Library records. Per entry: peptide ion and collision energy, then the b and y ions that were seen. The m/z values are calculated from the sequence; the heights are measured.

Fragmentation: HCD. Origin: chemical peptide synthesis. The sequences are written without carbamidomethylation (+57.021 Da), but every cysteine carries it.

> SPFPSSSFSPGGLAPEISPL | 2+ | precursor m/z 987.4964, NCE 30
132.10 2 y1+
185.09 8 b2+
229.15 100 y2+
316.19 29 y3+
332.16 3 b3+
429.21 2 b4+
516.25 2 b5+
603.28 2 b6+
655.37 20 y6+
690.31 2 b7+
726.40 4 y7+
837.38 5 b8+
924.41 10 b9+
1050.58 5 y11+
1135.51 5 b12+
1248.59 9 b13+
1319.63 21 b14+
1545.72 3 b16+
1658.81 2 b17+

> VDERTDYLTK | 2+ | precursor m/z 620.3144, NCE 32
147.11 44 y1+
248.16 57 y2+
361.24 7 y3+
448.75 6 y7++
513.27 100 y8++
524.31 15 y4+
547.26 5 b9++
570.78 4 y9++
716.32 48 b6+
879.38 67 b7+
992.47 54 b8+
1093.52 19 b9+

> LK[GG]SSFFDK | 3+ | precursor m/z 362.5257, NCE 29
147.11 63 y1+
178.62 3 b2++
205.11 4 y3++
262.14 100 y2+
278.64 4 y4++
356.23 9 b2+
409.21 97 y3+
443.26 6 b3+
486.74 3 y7++
530.29 3 b4+
556.28 50 y4+
643.31 23 y5+
730.34 44 y6+

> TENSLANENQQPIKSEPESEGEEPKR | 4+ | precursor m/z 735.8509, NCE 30
175.12 11 y1+
231.10 63 b2+
345.14 14 b3+
358.19 14 y6++
400.27 19 y3+
432.17 17 b4+
466.23 14 y8++
529.31 11 y4+
545.26 5 b5+
571.29 17 y15+++
579.28 77 y10++
616.29 4 b6+
687.31 4 y12++
715.37 32 y6+
737.69 4 y19+++
751.36 29 y13++
775.70 27 y20+++
799.38 51 y21+++
837.08 18 y22+++
844.42 14 y7+
856.43 100 y15++
866.09 10 y23+++
892.43 5 b16++
904.10 6 y24+++
931.45 28 y8+
984.49 5 y17++
1041.51 14 y18++
1060.49 6 y9+
1157.54 63 y10+
1163.05 17 y20++
1198.57 14 y21++
1373.62 8 y12+

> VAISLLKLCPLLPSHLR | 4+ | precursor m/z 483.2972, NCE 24
171.11 37 b2+
284.20 5 b3+
305.18 39 y5++
311.53 2 y8+++
361.72 5 y6++
371.23 3 b4+
425.26 2 y3+
445.26 2 y11+++
466.79 13 y8++
482.96 21 y12+++
484.31 2 b5+
499.81 4 b9++
512.29 3 y4+
520.65 15 y13+++
546.80 3 y9++
549.66 56 y14+++
587.36 61 y15+++
603.34 3 y10++
604.88 2 b11++
609.35 100 y5+
611.04 30 y16+++
667.39 5 y11++
722.43 13 y6+
723.93 7 y12++
780.48 7 y13++
823.99 20 y14++
835.51 1 y7+
932.57 3 y8+
998.61 2 b9+

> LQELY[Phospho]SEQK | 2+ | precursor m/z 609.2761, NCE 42
147.11 38 y1+
242.15 100 b2+
275.17 74 y2+
371.19 29 b3+
404.21 19 y3+
491.25 86 y4+
734.28 65 y5+
847.36 28 y6+
976.40 9 y7+